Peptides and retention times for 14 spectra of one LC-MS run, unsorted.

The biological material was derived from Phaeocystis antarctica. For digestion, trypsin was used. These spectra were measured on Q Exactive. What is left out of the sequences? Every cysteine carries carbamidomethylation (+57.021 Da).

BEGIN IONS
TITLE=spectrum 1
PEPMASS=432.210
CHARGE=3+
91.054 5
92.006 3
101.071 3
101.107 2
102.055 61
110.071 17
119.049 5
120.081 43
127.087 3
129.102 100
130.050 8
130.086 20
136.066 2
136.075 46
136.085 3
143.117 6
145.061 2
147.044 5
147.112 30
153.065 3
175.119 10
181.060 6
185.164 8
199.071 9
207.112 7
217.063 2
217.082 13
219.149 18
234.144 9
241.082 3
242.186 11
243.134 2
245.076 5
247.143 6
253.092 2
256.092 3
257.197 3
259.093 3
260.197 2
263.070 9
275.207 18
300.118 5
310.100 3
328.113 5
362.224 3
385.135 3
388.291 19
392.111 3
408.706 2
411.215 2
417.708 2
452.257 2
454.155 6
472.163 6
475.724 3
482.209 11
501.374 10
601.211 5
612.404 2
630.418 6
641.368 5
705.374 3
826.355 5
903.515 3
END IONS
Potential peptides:
  M(+15.99)DEGSEELLKK (99%)
Explained peaks: 147.112 -> y_1 | 275.207 -> y_2 | 388.291 -> y_3 | 501.374 -> y_4 | 630.418 -> y_5 | 903.515 -> y_8 | 452.257 -> y_8++ | 263.070 -> b_2 | 392.111 -> b_3 | 129.102 -> y_1-H2O | 130.086 -> y_1-NH3 | 257.197 -> y_2-H2O | 612.404 -> y_5-H2O | 199.071 -> b_2-CH4SO | 328.113 -> b_3-CH4SO | 385.135 -> b_4-CH4SO | 472.163 -> b_5-CH4SO | 601.211 -> b_6-CH4SO | 101.107 -> imm(K) | 102.055 -> imm(E)
Eluted at 25.8 min

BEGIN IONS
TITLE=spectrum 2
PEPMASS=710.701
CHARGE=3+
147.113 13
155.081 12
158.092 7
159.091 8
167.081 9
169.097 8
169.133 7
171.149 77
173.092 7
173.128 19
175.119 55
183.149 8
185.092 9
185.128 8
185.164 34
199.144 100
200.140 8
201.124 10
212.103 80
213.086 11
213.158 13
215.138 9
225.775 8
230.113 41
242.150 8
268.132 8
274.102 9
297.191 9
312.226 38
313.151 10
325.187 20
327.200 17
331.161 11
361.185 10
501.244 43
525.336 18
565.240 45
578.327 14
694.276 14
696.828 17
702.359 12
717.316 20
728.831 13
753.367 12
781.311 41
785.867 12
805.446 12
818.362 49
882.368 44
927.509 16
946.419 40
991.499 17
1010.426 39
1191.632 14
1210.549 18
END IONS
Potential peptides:
  VVLVNPNIATVQTSEGM(+15.99)ADR (99%)
Explained peaks: 175.119 -> y_1 | 361.185 -> y_3 | 565.240 -> y_5 | 694.276 -> y_6 | 781.311 -> y_7 | 882.368 -> y_8 | 1010.426 -> y_9 | 1210.549 -> y_11 | 199.144 -> b_2 | 312.226 -> b_3 | 525.336 -> b_5 | 158.092 -> y_1-NH3 | 501.244 -> y_5-CH4SO | 717.316 -> y_7-CH4SO | 818.362 -> y_8-CH4SO | 946.419 -> y_9-CH4SO | 171.149 -> a_2 | 155.081 -> int AT-H2O | 173.092 -> int AT | 173.128 -> int TV-CO | 185.128 -> int IA | 185.164 -> int VL-CO | 201.124 -> int TV | 212.103 -> int NP | 213.158 -> int VL | 230.113 -> int QT | 274.102 -> int SEG | 325.187 -> int PNI | 327.200 -> int LVN
Eluted at 60.8 min

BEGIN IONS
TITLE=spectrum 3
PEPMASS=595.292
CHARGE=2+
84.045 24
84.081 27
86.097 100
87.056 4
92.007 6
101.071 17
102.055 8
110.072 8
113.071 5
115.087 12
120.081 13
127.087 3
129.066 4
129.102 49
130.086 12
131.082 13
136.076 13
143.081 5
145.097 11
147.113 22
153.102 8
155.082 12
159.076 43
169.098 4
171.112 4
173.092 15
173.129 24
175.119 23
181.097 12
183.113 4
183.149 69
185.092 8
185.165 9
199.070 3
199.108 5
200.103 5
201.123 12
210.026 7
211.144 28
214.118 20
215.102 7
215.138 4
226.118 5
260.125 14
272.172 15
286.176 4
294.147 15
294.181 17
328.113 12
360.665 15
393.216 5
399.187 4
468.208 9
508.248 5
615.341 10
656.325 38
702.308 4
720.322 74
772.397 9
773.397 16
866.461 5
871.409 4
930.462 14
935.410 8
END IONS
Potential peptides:
  TGTPLPDDVM(+15.99)K (99%)
Explained peaks: 147.113 -> y_1 | 294.147 -> y_2 | 393.216 -> y_3 | 508.248 -> y_4 | 720.322 -> y_6 | 360.665 -> y_6++ | 930.462 -> y_8 | 159.076 -> b_2 | 260.125 -> b_3 | 129.102 -> y_1-H2O | 130.086 -> y_1-NH3 | 656.325 -> y_6-CH4SO | 702.308 -> y_6-H2O | 866.461 -> y_8-CH4SO | 131.082 -> a_2 | 328.113 -> int PDD | 84.081 -> imm(K-NH3) | 86.097 -> imm(L/I)
Eluted at 30.4 min

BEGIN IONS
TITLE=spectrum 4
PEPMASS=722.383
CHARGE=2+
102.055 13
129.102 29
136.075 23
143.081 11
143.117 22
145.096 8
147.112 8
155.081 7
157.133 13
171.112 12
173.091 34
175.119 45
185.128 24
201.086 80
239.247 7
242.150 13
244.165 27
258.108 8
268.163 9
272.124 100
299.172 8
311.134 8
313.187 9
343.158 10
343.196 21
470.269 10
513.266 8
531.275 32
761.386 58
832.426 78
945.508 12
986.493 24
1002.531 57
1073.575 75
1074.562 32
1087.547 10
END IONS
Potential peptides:
  AEAVAGLAGQQSSVR (99%)
Explained peaks: 175.119 -> y_1 | 761.386 -> y_7 | 832.426 -> y_8 | 945.508 -> y_9 | 1002.531 -> y_10 | 1073.575 -> y_11 | 201.086 -> b_2 | 272.124 -> b_3 | 173.091 -> a_2 | 143.117 -> int AV-CO | 157.133 -> int LA-CO | 171.112 -> int AV | 185.128 -> int LA | 242.150 -> int AVA | 299.172 -> int AVAG | 313.187 -> int AGLA | 102.055 -> imm(E)
Eluted at 32.5 min

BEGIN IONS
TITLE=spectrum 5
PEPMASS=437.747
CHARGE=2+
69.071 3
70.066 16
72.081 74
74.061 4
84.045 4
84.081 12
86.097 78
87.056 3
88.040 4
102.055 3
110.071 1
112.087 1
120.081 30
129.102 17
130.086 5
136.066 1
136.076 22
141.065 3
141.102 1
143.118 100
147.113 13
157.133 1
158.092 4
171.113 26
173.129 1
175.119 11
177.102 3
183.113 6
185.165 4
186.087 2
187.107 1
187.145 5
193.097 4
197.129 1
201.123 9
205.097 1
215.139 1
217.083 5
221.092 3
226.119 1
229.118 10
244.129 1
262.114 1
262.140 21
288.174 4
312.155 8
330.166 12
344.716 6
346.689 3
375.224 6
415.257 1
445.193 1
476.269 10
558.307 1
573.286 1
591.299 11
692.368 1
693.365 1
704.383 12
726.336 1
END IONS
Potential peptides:
  AVIDTIDK (99%)
Explained peaks: 147.113 -> y_1 | 262.140 -> y_2 | 375.224 -> y_3 | 476.269 -> y_4 | 591.299 -> y_5 | 704.383 -> y_6 | 171.113 -> b_2 | 129.102 -> y_1-H2O | 130.086 -> y_1-NH3 | 244.129 -> y_2-H2O | 573.286 -> y_5-H2O | 143.118 -> a_2 | 187.145 -> int TI-CO | 197.129 -> int TI-H2O | 201.123 -> int ID-CO | 215.139 -> int TI | 217.083 -> int DT | 229.118 -> int ID | 312.155 -> int IDT-H2O | 330.166 -> int IDT | 445.193 -> int DTID | 72.081 -> imm(V) | 74.061 -> imm(T) | 84.081 -> imm(K-NH3) | 86.097 -> imm(L/I) | 88.040 -> imm(D)
Eluted at 31.0 min

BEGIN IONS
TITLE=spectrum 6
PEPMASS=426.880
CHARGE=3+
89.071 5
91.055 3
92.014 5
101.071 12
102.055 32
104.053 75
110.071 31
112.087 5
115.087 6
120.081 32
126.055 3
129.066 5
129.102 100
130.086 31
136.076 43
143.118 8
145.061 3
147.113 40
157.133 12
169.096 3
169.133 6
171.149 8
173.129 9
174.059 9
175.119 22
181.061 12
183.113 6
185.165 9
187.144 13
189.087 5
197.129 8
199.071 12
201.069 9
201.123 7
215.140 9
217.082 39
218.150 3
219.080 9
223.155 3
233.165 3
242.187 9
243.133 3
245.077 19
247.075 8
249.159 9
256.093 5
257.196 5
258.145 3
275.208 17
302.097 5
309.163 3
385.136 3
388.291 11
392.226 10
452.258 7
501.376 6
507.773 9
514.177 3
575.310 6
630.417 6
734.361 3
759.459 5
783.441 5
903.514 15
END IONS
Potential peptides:
  MDEGSEELLKK (99%)
Explained peaks: 147.113 -> y_1 | 275.208 -> y_2 | 388.291 -> y_3 | 501.376 -> y_4 | 630.417 -> y_5 | 759.459 -> y_6 | 903.514 -> y_8 | 452.258 -> y_8++ | 247.075 -> b_2 | 129.102 -> y_1-H2O | 130.086 -> y_1-NH3 | 257.196 -> y_2-H2O | 507.773 -> y_9-H2O++ | 219.080 -> a_2 | 302.097 -> int DEG | 102.055 -> imm(E) | 104.053 -> imm(M)
Eluted at 30.6 min

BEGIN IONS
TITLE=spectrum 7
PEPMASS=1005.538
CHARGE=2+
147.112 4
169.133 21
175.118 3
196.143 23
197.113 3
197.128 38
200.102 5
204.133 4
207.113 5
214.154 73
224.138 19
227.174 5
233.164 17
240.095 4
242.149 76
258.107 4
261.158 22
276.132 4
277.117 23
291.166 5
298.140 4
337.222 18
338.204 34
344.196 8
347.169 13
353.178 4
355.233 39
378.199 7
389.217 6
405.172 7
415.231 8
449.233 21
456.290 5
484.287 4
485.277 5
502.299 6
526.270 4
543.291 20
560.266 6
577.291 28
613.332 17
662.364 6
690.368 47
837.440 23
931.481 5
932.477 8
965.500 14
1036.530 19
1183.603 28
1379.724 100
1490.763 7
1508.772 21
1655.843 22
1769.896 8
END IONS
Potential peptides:
  QILFEPVFAQFIQASSGK (99%)
Explained peaks: 147.112 -> y_1 | 204.133 -> y_2 | 291.166 -> y_3 | 378.199 -> y_4 | 449.233 -> y_5 | 577.291 -> y_6 | 690.368 -> y_7 | 837.440 -> y_8 | 965.500 -> y_9 | 1036.530 -> y_10 | 1183.603 -> y_11 | 1379.724 -> y_13 | 1508.772 -> y_14 | 1655.843 -> y_15 | 242.149 -> b_2 | 355.233 -> b_3 | 502.299 -> b_4 | 560.266 -> y_6-NH3 | 1490.763 -> y_14-H2O | 224.138 -> b_2-H2O | 337.222 -> b_3-H2O | 338.204 -> b_3-NH3 | 484.287 -> b_4-H2O | 485.277 -> b_4-NH3 | 613.332 -> b_5-H2O | 214.154 -> a_2 | 169.133 -> int PV-CO | 197.128 -> int PV | 200.102 -> int AQ | 227.174 -> int IL | 233.164 -> int LF-CO | 261.158 -> int LF | 276.132 -> int QF | 277.117 -> int FE | 344.196 -> int PVF | 347.169 -> int FAQ | 389.217 -> int QFI | 415.231 -> int PVFA | 543.291 -> int PVFAQ
Eluted at 111.3 min

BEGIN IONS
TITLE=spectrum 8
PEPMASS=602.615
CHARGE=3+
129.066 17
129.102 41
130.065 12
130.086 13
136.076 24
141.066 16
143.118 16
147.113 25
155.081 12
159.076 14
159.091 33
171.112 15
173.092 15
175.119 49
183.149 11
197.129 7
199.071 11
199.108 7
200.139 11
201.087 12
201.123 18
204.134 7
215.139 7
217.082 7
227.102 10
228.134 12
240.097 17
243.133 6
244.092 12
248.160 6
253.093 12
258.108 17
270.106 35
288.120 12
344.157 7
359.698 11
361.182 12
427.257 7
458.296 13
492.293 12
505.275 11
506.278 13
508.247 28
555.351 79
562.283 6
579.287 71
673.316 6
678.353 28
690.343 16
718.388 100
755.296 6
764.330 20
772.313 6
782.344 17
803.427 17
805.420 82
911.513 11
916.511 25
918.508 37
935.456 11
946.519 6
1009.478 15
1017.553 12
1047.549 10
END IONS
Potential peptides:
  AEGAENEAVEQVAFADR (99%)
Explained peaks: 175.119 -> y_1 | 361.182 -> y_3 | 508.247 -> y_4 | 579.287 -> y_5 | 678.353 -> y_6 | 935.456 -> y_8 | 201.087 -> b_2 | 258.108 -> b_3 | 772.313 -> b_8 | 344.157 -> y_3-NH3 | 240.097 -> b_3-H2O | 173.092 -> a_2
Eluted at 55.7 min

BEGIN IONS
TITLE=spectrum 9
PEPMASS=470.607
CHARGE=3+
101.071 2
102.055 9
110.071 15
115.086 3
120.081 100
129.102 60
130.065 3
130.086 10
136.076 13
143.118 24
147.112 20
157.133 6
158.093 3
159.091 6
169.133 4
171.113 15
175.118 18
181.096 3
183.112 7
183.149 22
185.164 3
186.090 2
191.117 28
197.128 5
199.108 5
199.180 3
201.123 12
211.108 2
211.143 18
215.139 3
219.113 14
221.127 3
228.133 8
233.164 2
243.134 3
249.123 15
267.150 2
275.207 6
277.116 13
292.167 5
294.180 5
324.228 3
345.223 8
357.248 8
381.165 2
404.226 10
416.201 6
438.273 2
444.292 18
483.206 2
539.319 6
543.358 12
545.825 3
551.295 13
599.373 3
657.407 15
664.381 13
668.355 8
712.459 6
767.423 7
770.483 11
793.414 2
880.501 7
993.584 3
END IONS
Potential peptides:
  AFTPLLVETYKK (99%)
Explained peaks: 147.112 -> y_1 | 275.207 -> y_2 | 438.273 -> y_3 | 539.319 -> y_4 | 668.355 -> y_5 | 767.423 -> y_6 | 880.501 -> y_7 | 993.584 -> y_8 | 545.825 -> y_9++ | 219.113 -> b_2 | 129.102 -> y_1-H2O | 130.086 -> y_1-NH3 | 191.117 -> a_2 | 292.167 -> a_3 | 324.228 -> int PLL | 102.055 -> imm(E) | 120.081 -> imm(F) | 136.076 -> imm(Y)
Probably mixed in: GILNVVAVR (2+), giving 171.113 -> b_2 | 175.118 -> y_1 | 345.223 -> y_3 | 444.292 -> y_4 | 543.358 -> y_5 | 770.483 -> y_7
Eluted at 65.8 min

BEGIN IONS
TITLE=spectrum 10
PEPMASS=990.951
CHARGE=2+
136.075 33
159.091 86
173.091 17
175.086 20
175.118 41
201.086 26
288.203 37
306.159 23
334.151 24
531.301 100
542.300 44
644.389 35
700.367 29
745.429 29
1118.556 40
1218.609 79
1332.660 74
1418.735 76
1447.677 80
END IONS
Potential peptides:
  AEFWDNTNEETIGWLR (90%)
Explained peaks: 175.118 -> y_1 | 288.203 -> y_2 | 531.301 -> y_4 | 644.389 -> y_5 | 745.429 -> y_6 | 1218.609 -> y_10 | 1332.660 -> y_11 | 1447.677 -> y_12 | 201.086 -> b_2 | 173.091 -> a_2 | 159.091 -> imm(W)
Eluted at 98.6 min

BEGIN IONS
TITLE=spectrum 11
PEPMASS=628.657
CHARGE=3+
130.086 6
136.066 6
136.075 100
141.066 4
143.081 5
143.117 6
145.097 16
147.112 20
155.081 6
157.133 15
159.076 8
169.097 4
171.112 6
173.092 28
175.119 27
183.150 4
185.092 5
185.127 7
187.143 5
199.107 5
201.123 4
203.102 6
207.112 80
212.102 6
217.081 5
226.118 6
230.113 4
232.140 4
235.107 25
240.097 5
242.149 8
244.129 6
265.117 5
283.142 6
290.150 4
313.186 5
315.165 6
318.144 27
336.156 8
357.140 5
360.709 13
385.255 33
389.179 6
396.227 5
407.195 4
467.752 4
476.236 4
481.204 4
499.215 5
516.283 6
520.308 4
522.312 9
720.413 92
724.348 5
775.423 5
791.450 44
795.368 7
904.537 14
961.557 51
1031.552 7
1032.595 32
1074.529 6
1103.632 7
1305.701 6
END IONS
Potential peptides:
  AYTAATDSAAGLAPTHPIR (99%)
Explained peaks: 175.119 -> y_1 | 385.255 -> y_3 | 522.312 -> y_4 | 720.413 -> y_6 | 360.709 -> y_6++ | 791.450 -> y_7 | 396.227 -> y_7++ | 904.537 -> y_8 | 961.557 -> y_9 | 1032.595 -> y_10 | 1103.632 -> y_11 | 1305.701 -> y_13 | 235.107 -> b_2 | 336.156 -> b_3 | 407.195 -> b_4 | 318.144 -> b_3-H2O | 389.179 -> b_4-H2O | 207.112 -> a_2 | 141.066 -> int SA-H2O | 143.081 -> int AA | 143.117 -> int GL-CO | 145.097 -> int TA-CO | 155.081 -> int TA-H2O | 157.133 -> int LA-CO | 159.076 -> int SA | 169.097 -> int AP | 171.112 -> int GL | 173.092 -> int TA | 185.127 -> int LA | 199.107 -> int PT | 212.102 -> int SAA-H2O | 217.081 -> int TD | 226.118 -> int TAA-H2O | 230.113 -> int SAA | 242.149 -> int AGL | 244.129 -> int TAA | 265.117 -> int YT | 313.186 -> int AAGL | 136.075 -> imm(Y)
Eluted at 44.1 min

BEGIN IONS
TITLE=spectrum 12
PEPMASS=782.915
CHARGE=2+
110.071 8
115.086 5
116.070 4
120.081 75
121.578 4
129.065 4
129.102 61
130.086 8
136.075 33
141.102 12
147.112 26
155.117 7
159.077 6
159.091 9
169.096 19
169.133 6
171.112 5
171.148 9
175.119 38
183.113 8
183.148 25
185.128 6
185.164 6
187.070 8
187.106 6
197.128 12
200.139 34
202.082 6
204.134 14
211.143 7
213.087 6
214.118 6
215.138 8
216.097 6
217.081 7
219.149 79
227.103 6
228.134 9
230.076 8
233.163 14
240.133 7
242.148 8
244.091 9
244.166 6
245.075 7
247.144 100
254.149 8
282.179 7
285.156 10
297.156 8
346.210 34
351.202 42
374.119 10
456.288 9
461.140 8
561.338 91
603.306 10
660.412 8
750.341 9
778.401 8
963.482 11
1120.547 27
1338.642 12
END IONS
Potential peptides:
  FVVVGCQDVPIFGK (99%)
Explained peaks: 147.112 -> y_1 | 204.134 -> y_2 | 351.202 -> y_3 | 561.338 -> y_5 | 660.412 -> y_6 | 1120.547 -> y_10 | 247.144 -> b_2 | 346.210 -> b_3 | 129.102 -> y_1-H2O | 130.086 -> y_1-NH3 | 187.106 -> y_2-NH3 | 219.149 -> a_2 | 169.133 -> int VP-CO | 183.148 -> int PI-CO | 197.128 -> int VP | 211.143 -> int PI | 216.097 -> int QD-CO | 244.091 -> int QD | 120.081 -> imm(F)
Eluted at 86.2 min

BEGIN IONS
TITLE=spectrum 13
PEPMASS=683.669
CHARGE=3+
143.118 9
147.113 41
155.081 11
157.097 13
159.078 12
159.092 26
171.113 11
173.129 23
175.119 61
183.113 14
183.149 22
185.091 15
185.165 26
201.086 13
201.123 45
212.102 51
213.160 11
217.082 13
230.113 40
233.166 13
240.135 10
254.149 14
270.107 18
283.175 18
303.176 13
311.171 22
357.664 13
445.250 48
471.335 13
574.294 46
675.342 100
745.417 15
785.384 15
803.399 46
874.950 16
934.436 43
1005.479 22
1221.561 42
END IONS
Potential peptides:
  GATVIASDISEAMQTEAAQR (99%)
Explained peaks: 175.119 -> y_1 | 303.176 -> y_2 | 445.250 -> y_4 | 574.294 -> y_5 | 675.342 -> y_6 | 803.399 -> y_7 | 934.436 -> y_8 | 1005.479 -> y_9 | 1221.561 -> y_11 | 230.113 -> b_3 | 785.384 -> y_7-H2O | 212.102 -> b_3-H2O | 311.171 -> b_4-H2O | 159.078 -> int AS | 173.129 -> int TV-CO | 183.113 -> int TV-H2O | 185.165 -> int VI-CO | 201.086 -> int EA | 201.123 -> int TV | 213.160 -> int VI | 217.082 -> int SE
Eluted at 83.7 min

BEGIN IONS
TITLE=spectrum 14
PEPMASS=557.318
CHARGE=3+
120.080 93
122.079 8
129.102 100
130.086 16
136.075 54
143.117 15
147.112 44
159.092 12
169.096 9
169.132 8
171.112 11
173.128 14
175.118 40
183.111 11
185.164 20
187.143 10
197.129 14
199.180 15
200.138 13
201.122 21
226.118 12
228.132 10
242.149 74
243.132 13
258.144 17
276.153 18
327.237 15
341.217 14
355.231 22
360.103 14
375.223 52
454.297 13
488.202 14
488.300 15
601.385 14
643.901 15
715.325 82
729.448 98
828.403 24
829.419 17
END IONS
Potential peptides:
  NLKDDELLGALIVEK (99%)
Explained peaks: 147.112 -> y_1 | 276.153 -> y_2 | 375.223 -> y_3 | 488.300 -> y_4 | 601.385 -> y_5 | 729.448 -> y_7 | 228.132 -> b_2 | 715.325 -> b_6 | 828.403 -> b_7 | 129.102 -> y_1-H2O | 130.086 -> y_1-NH3 | 258.144 -> y_2-H2O | 200.138 -> a_2 | 242.149 -> int LGA | 355.231 -> int LLGA | 360.103 -> int DDE
Eluted at 91.5 min